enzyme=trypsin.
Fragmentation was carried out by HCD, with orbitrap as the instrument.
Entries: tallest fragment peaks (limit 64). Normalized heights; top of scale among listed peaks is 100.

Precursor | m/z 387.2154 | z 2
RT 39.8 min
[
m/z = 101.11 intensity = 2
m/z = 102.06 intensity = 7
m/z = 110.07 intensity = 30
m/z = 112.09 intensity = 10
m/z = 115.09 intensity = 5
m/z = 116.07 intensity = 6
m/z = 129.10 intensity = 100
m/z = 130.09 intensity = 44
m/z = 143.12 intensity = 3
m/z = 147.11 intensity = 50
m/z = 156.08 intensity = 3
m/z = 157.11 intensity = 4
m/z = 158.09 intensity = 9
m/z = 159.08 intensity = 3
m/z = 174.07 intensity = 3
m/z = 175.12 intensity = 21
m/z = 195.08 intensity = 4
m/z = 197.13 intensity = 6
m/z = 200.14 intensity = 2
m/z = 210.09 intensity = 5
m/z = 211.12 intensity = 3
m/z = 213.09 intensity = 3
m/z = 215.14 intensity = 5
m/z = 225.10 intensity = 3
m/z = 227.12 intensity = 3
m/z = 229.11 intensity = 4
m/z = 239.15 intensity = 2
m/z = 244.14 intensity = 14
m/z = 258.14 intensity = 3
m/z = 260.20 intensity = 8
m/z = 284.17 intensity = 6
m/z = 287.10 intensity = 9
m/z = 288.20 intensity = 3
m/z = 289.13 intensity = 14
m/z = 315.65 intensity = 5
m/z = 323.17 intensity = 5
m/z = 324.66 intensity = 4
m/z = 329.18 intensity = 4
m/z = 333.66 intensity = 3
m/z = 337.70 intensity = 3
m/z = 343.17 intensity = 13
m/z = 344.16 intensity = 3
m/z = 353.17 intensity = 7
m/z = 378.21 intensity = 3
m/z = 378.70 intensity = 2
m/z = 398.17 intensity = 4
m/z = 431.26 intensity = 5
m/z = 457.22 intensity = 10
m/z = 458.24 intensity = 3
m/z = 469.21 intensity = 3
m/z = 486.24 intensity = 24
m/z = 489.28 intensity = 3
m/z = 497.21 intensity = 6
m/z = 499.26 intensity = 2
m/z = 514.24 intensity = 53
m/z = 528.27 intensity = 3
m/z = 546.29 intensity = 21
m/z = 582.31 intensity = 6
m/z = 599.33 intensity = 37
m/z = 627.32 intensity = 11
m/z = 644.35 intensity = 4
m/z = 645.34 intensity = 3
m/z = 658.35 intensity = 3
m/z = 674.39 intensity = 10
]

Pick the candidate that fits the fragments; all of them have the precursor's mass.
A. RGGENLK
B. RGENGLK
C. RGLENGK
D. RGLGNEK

B (RGENGLK). Matched b and y ion counts: 4 for A, 8 for B, 2 for C and 2 for D.

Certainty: fairly confident, 95%
Identified fragments: 101.11 -> immonium K, 102.06 -> immonium E, 112.09 -> immonium R-NH3, 129.10 -> y1-H2O, 130.09 -> y1-NH3, 147.11 -> y1, 229.11 -> b4^2, 260.20 -> y2, 343.17 -> b3, 378.21 -> precursor-H2O^2, 378.70 -> precursor-NH3^2, 431.26 -> y4, 457.22 -> b4, 486.24 -> a5, 497.21 -> b5-NH3, 514.24 -> b5, 599.33 -> a6, 627.32 -> b6